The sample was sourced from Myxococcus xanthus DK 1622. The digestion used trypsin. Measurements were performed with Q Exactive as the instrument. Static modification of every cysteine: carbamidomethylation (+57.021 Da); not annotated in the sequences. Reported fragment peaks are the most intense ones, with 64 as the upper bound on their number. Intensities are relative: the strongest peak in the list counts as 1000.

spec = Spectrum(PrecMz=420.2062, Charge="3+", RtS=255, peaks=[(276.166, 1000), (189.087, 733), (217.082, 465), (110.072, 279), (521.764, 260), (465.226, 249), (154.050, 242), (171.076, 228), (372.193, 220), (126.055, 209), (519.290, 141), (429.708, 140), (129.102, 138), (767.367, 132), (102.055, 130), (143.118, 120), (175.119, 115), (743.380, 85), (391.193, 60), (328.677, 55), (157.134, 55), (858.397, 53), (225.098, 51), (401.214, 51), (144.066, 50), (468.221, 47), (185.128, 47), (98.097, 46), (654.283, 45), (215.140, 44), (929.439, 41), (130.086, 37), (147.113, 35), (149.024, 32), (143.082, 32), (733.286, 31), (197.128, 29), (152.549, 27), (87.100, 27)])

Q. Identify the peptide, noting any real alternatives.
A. SELADSHKDTR
Posterior probability: 0.99

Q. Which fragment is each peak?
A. imm E (102.055); imm H (110.072); internal LA-CO (157.134); y1 (175.119); internal LA (185.128); a2 (189.087); b2 (217.082); internal SH (225.098); y2 (276.166); y5²⁺ (328.677); y6²⁺ (372.193); y3 (391.193); y7²⁺ (429.708); y8²⁺ (465.226); internal DSHK (468.221); y4 (519.290); y9²⁺ (521.764); y6 (743.380); y8 (929.439)

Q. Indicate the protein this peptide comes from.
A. Alkyl hydroperoxide reductase AhpD (ahpD, Q1DC08), residues 9 to 19.

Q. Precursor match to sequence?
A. The error is +1.4 ppm, given a calculated m/z of 420.2056.

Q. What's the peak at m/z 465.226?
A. The ion y8²⁺ accounts for m/z 465.226: the last 8 residues (ADSHKDTR), charge 2+.